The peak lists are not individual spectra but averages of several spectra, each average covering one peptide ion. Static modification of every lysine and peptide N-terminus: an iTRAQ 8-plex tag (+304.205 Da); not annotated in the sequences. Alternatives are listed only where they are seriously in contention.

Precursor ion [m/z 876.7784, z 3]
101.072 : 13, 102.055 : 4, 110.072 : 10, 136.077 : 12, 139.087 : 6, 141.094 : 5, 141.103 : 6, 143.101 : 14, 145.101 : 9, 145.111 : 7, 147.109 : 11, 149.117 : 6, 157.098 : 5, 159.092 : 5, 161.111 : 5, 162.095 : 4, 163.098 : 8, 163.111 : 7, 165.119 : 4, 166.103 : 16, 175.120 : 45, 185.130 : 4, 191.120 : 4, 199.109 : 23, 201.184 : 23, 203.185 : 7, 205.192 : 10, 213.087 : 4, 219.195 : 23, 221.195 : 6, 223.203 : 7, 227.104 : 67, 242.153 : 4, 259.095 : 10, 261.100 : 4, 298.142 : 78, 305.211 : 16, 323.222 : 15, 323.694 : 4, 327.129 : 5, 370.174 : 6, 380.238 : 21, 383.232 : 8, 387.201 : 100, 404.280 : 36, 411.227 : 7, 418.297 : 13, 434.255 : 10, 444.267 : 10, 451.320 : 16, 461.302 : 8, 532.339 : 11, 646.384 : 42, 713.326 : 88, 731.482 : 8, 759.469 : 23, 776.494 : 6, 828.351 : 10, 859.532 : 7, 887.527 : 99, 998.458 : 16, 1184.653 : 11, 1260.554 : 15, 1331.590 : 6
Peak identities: 175.12 y1 +R | 387.20 y3 +PD | 713.33 y6 +PND | 828.35 y7 +D | 998.46 y9 +GI | 1260.55 y11 +FN[Deamidated] | 1331.59 y12 +A | 404.28 b1 +V | 461.30 b2 +G | 532.34 b3 +A | 646.38 b4 +N | 759.47 b5 +L | 887.53 b6 +Q | 1184.65 b9 +PEA | 370.17 y3-NH3 | 731.48 a5 | 859.53 a6 | 185.13 int. AL | 199.11 int. PE-CO | 213.09 int. DP | 227.10 int. PE | 242.15 int. LQ | 298.14 int. PEA | 327.13 int. DPN | 411.23 int. PEAL | 101.07 immonium Q | 102.06 immonium E | 305.21 cleaved tag
Possible sequences:
* VGANLQPEALAFN[Deamidated]GIDPNDPDR	firm
Modified residues: deamidation on N13
Elemental formula: C107[13C]7H178N31[15N]O39
Monoisotopic mass: 2627.3134 Da
Intensity explained: 69%
Backbone bonds with an ion: 14 of 21
Protein match: Ribonuclease T (rnt, P30014)
Residues: 66-87
Order not fixed by the main ion series: P7-A9, F12-N13, G14-I15, P17-D19, P20-D21

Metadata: Source organism: Escherichia coli. Peptides were fragmented with HCD.